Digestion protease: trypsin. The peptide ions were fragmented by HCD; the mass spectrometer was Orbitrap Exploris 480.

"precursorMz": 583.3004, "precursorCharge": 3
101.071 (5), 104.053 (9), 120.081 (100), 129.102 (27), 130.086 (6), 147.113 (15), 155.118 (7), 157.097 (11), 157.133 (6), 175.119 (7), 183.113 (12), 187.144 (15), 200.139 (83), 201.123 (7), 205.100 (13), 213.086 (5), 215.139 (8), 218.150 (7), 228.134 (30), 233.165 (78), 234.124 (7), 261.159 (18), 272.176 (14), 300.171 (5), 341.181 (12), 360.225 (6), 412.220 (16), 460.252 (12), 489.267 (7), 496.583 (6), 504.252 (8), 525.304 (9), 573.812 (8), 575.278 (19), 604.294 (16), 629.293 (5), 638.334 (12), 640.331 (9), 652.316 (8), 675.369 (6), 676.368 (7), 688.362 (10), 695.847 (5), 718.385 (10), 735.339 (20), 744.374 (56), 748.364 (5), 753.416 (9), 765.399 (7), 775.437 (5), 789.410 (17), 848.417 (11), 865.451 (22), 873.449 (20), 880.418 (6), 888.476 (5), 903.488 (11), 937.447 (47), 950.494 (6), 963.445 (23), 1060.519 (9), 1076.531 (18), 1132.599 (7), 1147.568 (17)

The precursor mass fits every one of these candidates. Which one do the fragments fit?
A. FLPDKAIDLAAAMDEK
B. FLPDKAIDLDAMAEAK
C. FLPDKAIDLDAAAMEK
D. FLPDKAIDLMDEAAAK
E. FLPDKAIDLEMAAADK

D
Matching the b and y ions to the spectrum gives 10 for A, 11 for B, 10 for C, 14 for D and 10 for E.

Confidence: firm, 99%
Annotation: 120.081 [Imm-F] | 200.139 [y(2)-H2O] | 233.165 [a(2)] | 744.374 [y(14)²⁺] | 129.102 [y(1)-H2O] | 963.445 [y(9)] | 735.339 [y(7)] | 261.159 [b(2)] | 1076.531 [y(10)] | 1147.568 [y(11)] | 604.294 [y(6)] | 412.220 [int(PDKA)] | 147.113 [y(1)] | 638.334 [y(12)²⁺] | 341.181 [int(PDK)] | 848.417 [y(8)] | 640.331 [int(PDKAID)] | 525.304 [int(PDKAI)] | 104.053 [Imm-M] | 489.267 [y(5)] | 218.150 [y(2)] | 201.123 [y(2)-NH3] | 496.583 [y(14)³⁺] | 130.086 [y(1)-NH3] | 360.225 [y(4)] | 695.847 [y(13)²⁺] | 213.086 [int(PD)]
Probably mixed in: TMPEGTPFVTLDGVER [z=3] - 175.119 [y(1)] | 460.252 [y(4)] | 575.278 [y(5)] | 688.362 [y(6)] | 789.410 [y(7)] | 888.476 [y(8)] | 1132.599 [y(10)]